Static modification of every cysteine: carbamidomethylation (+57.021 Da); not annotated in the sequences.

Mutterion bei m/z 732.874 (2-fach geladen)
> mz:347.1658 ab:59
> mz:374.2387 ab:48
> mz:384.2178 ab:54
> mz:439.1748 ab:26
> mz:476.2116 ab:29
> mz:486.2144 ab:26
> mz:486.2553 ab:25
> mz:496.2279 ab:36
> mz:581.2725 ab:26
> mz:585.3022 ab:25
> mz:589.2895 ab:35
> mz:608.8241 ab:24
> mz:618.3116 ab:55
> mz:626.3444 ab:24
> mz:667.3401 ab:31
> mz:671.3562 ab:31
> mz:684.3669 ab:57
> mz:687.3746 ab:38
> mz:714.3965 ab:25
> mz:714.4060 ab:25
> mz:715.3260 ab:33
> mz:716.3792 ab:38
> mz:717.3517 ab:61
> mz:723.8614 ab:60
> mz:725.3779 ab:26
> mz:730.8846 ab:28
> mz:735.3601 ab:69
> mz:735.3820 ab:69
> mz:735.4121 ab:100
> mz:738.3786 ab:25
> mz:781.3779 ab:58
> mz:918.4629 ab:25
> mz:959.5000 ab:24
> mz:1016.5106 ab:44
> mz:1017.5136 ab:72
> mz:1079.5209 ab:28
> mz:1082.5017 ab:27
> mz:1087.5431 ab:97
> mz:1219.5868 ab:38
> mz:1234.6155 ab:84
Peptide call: RLDAIDAYTAEAR (confidence 0.90)
Molecular formula: C62H101N19O22
Precursor neutral mass: 1463.733 Da
Fragment annotation:
  347.1658 y6-NH3(2+)
  589.2895 y11-H2O(2+)
  667.3401 b6-NH3
  684.3669 b6
  723.8614 precursor-H2O(2+)
  738.3786 b7-NH3
  781.3779 y7
  918.4629 b8
  1219.5868 b11

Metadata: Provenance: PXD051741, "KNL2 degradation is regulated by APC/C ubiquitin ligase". Sample origin: Arabidopsis thaliana. Experimental condition: extract: IgG bead affinity purification, in-gel tryptic digest. Protease: trypsin. For these measurements the instrument was maXis.